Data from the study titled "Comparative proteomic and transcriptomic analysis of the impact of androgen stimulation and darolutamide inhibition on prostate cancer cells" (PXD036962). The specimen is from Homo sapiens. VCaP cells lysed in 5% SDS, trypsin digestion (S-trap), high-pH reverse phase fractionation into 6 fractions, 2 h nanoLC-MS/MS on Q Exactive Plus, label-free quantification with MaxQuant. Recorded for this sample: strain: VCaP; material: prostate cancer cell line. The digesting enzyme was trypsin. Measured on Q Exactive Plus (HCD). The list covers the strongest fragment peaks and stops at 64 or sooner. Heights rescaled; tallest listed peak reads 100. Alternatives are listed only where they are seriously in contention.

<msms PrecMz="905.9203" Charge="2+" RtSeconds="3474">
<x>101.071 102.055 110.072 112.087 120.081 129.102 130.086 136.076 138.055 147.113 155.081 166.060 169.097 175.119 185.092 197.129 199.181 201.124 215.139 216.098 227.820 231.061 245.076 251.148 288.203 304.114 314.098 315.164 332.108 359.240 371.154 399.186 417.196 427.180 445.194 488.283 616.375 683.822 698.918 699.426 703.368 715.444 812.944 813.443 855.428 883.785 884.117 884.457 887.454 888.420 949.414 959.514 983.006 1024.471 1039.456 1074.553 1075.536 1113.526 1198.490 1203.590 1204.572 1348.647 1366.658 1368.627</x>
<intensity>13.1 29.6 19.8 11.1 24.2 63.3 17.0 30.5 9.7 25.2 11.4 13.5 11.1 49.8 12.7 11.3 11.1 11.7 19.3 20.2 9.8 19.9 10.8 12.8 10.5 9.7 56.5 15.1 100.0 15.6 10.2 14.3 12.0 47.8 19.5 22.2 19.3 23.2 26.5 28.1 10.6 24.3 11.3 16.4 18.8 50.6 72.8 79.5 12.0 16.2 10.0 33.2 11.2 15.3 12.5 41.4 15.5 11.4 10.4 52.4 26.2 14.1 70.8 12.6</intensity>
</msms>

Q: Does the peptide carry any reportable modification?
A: No, nothing to report.

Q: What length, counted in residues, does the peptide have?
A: 15 residues long.

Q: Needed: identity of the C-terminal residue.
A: Arginine (R).

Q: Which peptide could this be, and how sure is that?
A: DDTIYEDEDVKEAIR
Confidence: near certain

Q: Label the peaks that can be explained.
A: y1 175.119; y2 288.203; y3 359.240; y4 488.283; y5 616.375; y6 715.444; y8 959.514; y9 1074.553; y10 1203.590; y11 1366.658; y11^2 683.822; b2 231.061; b3 332.108; b4 445.194; y7-17 813.443; y11-18 1348.647; b3-18 314.098; b4-18 427.180; a3 304.114; a4 417.196; internal TI-18 197.129; internal TI 215.139; internal ED 245.076; imm. E 102.055; imm. R-17 112.087; imm. Y 136.076

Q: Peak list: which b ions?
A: b2, b3 and b4.

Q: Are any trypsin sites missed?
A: 1; cleavage was missed after K11.

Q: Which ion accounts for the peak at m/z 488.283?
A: m/z 488.283 represents y4, namely the last 4 residues (EAIR), charge 1+.

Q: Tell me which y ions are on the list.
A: y1, y2, y3, y4, y5, y6, y8, y9, y10 and y11.